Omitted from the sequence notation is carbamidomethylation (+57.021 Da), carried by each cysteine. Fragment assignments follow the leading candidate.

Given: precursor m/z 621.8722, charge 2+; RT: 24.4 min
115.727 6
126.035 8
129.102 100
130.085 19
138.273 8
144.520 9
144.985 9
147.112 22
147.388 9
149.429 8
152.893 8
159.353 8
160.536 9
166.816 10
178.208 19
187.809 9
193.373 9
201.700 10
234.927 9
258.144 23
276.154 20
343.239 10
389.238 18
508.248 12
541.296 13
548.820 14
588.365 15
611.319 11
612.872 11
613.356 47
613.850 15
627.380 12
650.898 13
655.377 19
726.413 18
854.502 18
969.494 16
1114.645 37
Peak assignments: [(147.112, "y1"), (276.154, "y2"), (389.238, "y3"), (588.365, "y5"), (1114.645, "y10"), (655.377, "b6"), (726.413, "b7"), (854.502, "b8"), (548.820, "b10++"), (129.102, "y1-H2O"), (130.085, "y1-NH3"), (258.144, "y2-H2O"), (627.380, "a6"), (612.872, "p-H2O++"), (613.356, "p-NH3++")]
Potential peptides:
- KGNEIIAKIEK (very strong, 99%)
Formula: C55H99N15O17
Precursor error: -3.6 ppm
Cleavages seen: 6 of 10
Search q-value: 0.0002
Protein: GldM (gldM, A5FIT0)
Position in protein: 136-146
Organism: Flavobacterium johnsoniae
Precursor neutral mass: 1241.730 Da
Order not shown by the fragments: G2-I6

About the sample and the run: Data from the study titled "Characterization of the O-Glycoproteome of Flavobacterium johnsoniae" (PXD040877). Taxonomy: Flavobacterium johnsoniae UW101. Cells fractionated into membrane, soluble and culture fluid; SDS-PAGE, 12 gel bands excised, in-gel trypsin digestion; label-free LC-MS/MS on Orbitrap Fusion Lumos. Sample details: strain: UW101; extract: SDS-PAGE gel bands, trypsin digest. Proteolytic enzyme: trypsin. Instrument for these spectra: Orbitrap Fusion Lumos.